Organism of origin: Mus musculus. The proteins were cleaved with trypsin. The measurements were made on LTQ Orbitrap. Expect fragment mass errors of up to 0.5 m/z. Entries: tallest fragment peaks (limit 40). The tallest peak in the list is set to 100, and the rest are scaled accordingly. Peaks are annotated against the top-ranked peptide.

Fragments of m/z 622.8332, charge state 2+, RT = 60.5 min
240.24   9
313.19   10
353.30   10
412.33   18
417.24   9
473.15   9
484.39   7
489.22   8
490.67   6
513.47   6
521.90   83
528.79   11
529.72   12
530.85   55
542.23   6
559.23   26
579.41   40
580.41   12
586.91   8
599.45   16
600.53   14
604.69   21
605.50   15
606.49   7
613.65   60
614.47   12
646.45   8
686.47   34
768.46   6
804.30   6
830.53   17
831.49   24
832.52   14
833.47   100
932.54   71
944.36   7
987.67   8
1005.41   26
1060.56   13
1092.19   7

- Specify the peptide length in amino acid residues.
  11 residues long.

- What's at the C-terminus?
  K (lysine).

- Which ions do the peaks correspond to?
  240.24 [y_2 +SK[Label:13C(6)]]; 353.30 [y_3 +I]; 484.39 [y_4 +M]; 599.45 [y_5 +D]; 686.47 [y_6 +S]; 833.47 [y_7 +F]; 417.24 [y_7^2]; 932.54 [y_8 +V]; 1060.56 [y_9 +Q]; 530.85 [y_9^2]; 313.19 [b_3 +LAQ]; 412.33 [b_4 +V]; 559.23 [b_5 +F]; 646.45 [b_6 +S]; 1005.41 [b_9 +DMI]; 521.90 [y_9-18^2]; 542.23 [b_5-17]; 987.67 [b_9-18]; 613.65 [parent-18^2]

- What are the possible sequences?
  * LAQVFSDMISK[Label:13C(6)] (confidence 0.99)

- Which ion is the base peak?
  The peak at m/z 833.47 is y_7: the last 7 residues (FSDMISK), charge 1+.

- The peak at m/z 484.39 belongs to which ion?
  m/z 484.39 is y_4: the last 4 residues (MISK), charge 1+.